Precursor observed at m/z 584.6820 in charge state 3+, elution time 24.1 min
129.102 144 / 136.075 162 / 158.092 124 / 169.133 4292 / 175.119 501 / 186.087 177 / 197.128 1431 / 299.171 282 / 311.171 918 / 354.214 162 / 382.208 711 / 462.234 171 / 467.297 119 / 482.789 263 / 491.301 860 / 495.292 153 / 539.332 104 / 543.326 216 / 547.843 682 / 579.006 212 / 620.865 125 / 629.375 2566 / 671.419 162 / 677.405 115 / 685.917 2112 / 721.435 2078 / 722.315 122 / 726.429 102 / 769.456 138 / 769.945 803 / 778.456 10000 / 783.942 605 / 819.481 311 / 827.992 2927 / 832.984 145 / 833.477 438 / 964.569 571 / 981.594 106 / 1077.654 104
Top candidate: PVNALYLPGRKPAVTR
Reliability: confident
Molecular formula: C80H134N24O20
Monoisotopic mass: 1751.0206 Da
Precursor error: +2.0 ppm
Share of listed intensity explained: 96%
Cleavages seen: 10 of 15
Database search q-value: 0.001
From protein: Thiol:disulfide interchange protein-like protein (Amuc_0343, B2UMX6)
Position in protein: 743-758
Precursor neutral mass: 1751.024 Da
Termini: one end was not made by the enzyme
Identified fragments: [(778.456, "y14++"), (169.133, "a2"), (827.992, "y15++"), (629.375, "y11++"), (685.917, "y12++"), (721.435, "y13++"), (197.128, "b2"), (311.171, "b3"), (491.301, "y9++"), (769.945, "y14-NH3++"), (382.208, "b4"), (547.843, "y10++"), (964.569, "y9-NH3"), (175.119, "y1"), (819.481, "y15-NH3++"), (299.171, "int(NAL)"), (482.789, "y9-NH3++"), (543.326, "y5"), (579.006, "prec-NH3+++"), (186.087, "int(NA)"), (462.234, "int(NALY)"), (671.419, "y6"), (354.214, "a4"), (136.075, "Y immonium"), (495.292, "b5"), (769.456, "y14-H2O++"), (620.865, "y11-NH3++"), (158.092, "y1-NH3"), (467.297, "a5"), (677.405, "y12-NH3++"), (981.594, "y9"), (539.332, "y10-NH3++"), (1077.654, "y10-NH3")]

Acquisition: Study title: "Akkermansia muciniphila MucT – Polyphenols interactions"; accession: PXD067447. Sampled organism(s): Akkermansia muciniphila ATCC BAA-835. Sample details: strain: MucT (ATCC BAA-835); material: cells; medium: basal medium; treatment: vehicle control; time: 21 h. For digestion, trypsin was used. Fragmentation by HCD; spectra measured on Orbitrap Exploris 480.